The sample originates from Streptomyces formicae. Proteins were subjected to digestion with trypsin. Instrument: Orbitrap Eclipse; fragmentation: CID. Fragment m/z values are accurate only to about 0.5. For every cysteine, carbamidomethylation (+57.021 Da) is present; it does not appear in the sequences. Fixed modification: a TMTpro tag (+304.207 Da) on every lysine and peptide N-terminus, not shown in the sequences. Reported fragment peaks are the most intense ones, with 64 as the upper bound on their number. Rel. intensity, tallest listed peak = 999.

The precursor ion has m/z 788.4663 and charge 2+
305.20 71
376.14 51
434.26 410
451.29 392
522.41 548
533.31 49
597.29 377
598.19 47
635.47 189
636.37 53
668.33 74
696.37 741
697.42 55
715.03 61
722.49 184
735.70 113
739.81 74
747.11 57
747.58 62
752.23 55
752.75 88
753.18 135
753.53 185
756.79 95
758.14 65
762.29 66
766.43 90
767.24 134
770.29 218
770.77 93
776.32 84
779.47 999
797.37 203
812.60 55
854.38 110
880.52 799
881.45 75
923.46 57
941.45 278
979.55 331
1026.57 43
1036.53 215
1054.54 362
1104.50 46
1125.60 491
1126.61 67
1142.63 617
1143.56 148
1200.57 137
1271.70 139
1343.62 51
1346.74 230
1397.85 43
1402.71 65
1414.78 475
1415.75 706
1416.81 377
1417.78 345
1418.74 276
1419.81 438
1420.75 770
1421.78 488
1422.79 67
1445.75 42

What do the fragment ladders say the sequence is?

Since the precursor at m/z 788.4663 has charge 2+, its neutral mass is 1574.918 Da.

Starting from water plus a proton (19.018), the y series reads from the C-terminus:
y1 451.29: +432.27 = K(+304.21)
y2 522.41: +71.12 = A
y3 635.47: +113.06 = L/I
y4 722.49: +87.02 = S
y6 880.52: +158.03 = perhaps A + S, or G + T (order unknown)
y7 979.55: +99.03 = V
y8 1142.63: +163.08 = Y
Subtracting the last y ion from MH+: 433.30 = E with the terminal +304.21

The b-ion series, read from the N-terminus, with a start of 1.007 (one proton):
b1 434.26: +433.25 = E with the terminal +304.21
b2 597.29: +163.03 = Y
b3 696.37: +99.08 = V
b4 797.37: +101.00 = T
b5 854.38: +57.01 = G
b6 941.45: +87.07 = S
b7 1054.54: +113.09 = L/I
b8 1125.60: +71.06 = A
From the last b ion to the whole peptide (MH+ - H2O): 432.31 = K(+304.21)

The peptide comes out as EYVTGSIAK, calculated mass 1574.917 Da. Caveat: nothing in these steps tells L from I.

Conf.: very high
Peak labels:
434.26: b(1)
451.29: y(1)
522.41: y(2)
597.29: b(2)
598.19: b(2) 13C
635.47: y(3)
636.37: y(3) 13C
668.33: a(3)
696.37: b(3)
697.42: b(3) 13C
722.49: y(4)
797.37: b(4)
854.38: b(5)
880.52: y(6)
881.45: y(6) 13C
923.46: b(6)-H2O
941.45: b(6)
979.55: y(7)
1026.57: a(7)
1036.53: b(7)-H2O
1054.54: b(7)
1125.60: b(8)
1126.61: b(8) 13C
1142.63: y(8)
1143.56: y(8) 13C